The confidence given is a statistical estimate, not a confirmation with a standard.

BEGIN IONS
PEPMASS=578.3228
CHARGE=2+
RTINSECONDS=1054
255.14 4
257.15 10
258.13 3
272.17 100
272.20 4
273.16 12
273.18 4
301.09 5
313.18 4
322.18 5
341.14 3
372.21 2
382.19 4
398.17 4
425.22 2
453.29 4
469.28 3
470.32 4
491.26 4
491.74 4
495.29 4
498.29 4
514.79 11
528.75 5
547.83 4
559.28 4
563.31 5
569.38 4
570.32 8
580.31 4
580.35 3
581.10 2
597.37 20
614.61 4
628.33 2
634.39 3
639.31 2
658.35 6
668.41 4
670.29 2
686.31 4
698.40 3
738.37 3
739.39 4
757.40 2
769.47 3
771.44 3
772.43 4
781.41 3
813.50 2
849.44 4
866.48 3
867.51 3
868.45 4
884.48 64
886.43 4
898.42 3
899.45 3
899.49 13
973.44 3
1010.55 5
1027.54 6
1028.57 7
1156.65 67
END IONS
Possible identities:
1) KQGALVATDPR (confidence 99%)
PTMs: none | Theoretical neutral mass: 1154.6408 Da | Matched intensity: 47% | Bonds covered: 9 of 10 | From protein: Zinc dependent phospholipase C/S1-P1 nuclease-family protein (CCNA_01183, A0A0H3C6P5) | Location: 274-284 | Neutral mass: 1154.631 Da | Order not shown by the fragments: G3-A4
What each peak is: 272.17 -> y2, 559.28 -> y5, 658.35 -> y6, 771.44 -> y7, 899.49 -> y9, 1027.54 -> y10, 498.29 -> b5, 597.37 -> b6, 668.41 -> b7, 769.47 -> b8, 884.48 -> b9, 491.26 -> b10^2+, 580.35 -> b6-17, 866.48 -> b9-18, 569.38 -> a6

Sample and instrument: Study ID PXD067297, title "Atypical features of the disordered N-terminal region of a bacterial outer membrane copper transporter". Organism of origin: Caulobacter vibrioides NA1000. The sample: strain: NA1000; medium: PYE. Digested with trypsin. Acquired on timsTOF Pro.